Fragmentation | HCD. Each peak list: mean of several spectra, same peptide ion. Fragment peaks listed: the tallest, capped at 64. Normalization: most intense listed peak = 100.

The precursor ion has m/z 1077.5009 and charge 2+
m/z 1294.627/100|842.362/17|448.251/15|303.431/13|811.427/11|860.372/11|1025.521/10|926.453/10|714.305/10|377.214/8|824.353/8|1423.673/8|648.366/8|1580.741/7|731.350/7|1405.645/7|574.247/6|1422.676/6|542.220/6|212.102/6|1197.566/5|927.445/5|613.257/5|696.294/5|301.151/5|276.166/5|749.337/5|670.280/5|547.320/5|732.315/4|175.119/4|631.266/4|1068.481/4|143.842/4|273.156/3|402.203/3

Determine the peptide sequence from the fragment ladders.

The precursor at m/z 1077.5009 with charge 2+ has a neutral mass of 2152.987 Da.

The y series is read from the C-terminus and starts from water plus a proton (19.018):
y1 175.119: +156.101 = R
y2 276.166: +101.047 = T
y3 377.214: +101.048 = T
y4 448.251: +71.037 = A
y5 547.320: +99.069 = V
y6 648.366: +101.046 = T
y7 811.427: +163.061 = Y
y8 926.453: +115.026 = D
y9 1025.521: +99.068 = V
y11 1197.566: +172.045 = a gap (could be D + G, in either order)
y12 1294.627: +97.061 = P
y13 1422.676: +128.049 = Q
y15 1580.741: +158.065 = a gap (could be A + S, or G + T, in either order)
From: last y ion; to: whole peptide (MH+); difference: 573.25 = an unread stretch

From the N-terminus, the b series, with one proton (1.007) as its origin:
b(n) 301.151: +300.144 = an unread stretch
b(n) 402.203: +101.052 = T
b(n) 574.247: +172.044 = a gap (could be D + G, in either order)
b(n) 631.266: +57.019 = G
b(n) 732.315: +101.049 = T
b(n) 860.372: +128.057 = Q

That gives [gap 300.144]T[gap 172.044]GTQP[gap 172.045]VDYTVATTR; these steps do not settle the rest.

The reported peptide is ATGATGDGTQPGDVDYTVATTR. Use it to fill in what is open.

- ATGA: calculated 300.143, observed 300.144
- GD: calculated 172.048, observed 172.044
- GD: calculated 172.048, observed 172.045
Calculated mass 2152.987 Da; observed 2152.987 Da.

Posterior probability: 99%
Matched peaks:
| m/z | ion |
|---|---|
| 175.119 | y1 |
| 276.166 | y2 |
| 377.214 | y3 |
| 448.251 | y4 |
| 547.320 | y5 |
| 648.366 | y6 |
| 811.427 | y7 |
| 926.453 | y8 |
| 1025.521 | y9 |
| 1197.566 | y11 |
| 1294.627 | y12 |
| 1422.676 | y13 |
| 1580.741 | y15 |
| 927.445 | y18^2 |
| 301.151 | b4 |
| 402.203 | b5 |
| 574.247 | b7 |
| 631.266 | b8 |
| 732.315 | b9 |
| 860.372 | b10 |
| 1405.645 | y13-NH3 |
| 212.102 | b3-H2O |
| 613.257 | b8-H2O |
| 714.305 | b9-H2O |
| 842.362 | b10-H2O |
| 273.156 | a4 |
| 1068.481 | parent-H2O^2 |
| 1423.673 | y13+i |